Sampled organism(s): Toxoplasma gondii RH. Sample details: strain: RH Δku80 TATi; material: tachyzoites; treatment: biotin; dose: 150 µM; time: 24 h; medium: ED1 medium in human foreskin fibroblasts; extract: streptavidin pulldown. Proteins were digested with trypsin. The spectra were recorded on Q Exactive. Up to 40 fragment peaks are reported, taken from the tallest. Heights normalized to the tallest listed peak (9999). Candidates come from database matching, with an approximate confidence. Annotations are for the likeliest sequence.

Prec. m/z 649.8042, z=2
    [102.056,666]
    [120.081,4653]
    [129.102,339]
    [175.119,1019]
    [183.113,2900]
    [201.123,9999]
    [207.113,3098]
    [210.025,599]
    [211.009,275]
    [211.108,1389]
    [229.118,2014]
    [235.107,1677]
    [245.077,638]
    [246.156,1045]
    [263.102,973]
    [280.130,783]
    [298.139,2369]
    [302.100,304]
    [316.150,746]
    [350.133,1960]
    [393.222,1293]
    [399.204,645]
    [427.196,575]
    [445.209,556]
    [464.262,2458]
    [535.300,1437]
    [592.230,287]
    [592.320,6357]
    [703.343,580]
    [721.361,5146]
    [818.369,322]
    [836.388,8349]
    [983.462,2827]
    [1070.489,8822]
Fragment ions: y1 +R (175.119); y2 +A (246.156); y3 +F (393.222); y4 +A (464.262); y5 +A (535.300); y6 +G (592.320); y7 +E (721.361); y8 +D (836.388); y9 +F (983.462); y10 +S (1070.489); b2 +EV (229.118); b3 +S (316.150); b2-H2O (211.108); b3-H2O (298.139); b4-H2O (445.209); a1 (102.056); a2 (201.123); int SF-CO (207.113); int SF (235.107); int DE (245.077); int FD (263.102); int DEG (302.100); int SFD (350.133); Imm-F (120.081)
Assignment: EVSFDEGAAFAR [near certain, 99%]
Chemical formula: C57H83N15O20
Precursor mass error: -0.0 ppm
Bond coverage: 10 of 11
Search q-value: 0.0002
Precursor neutral mass: 1297.594 Da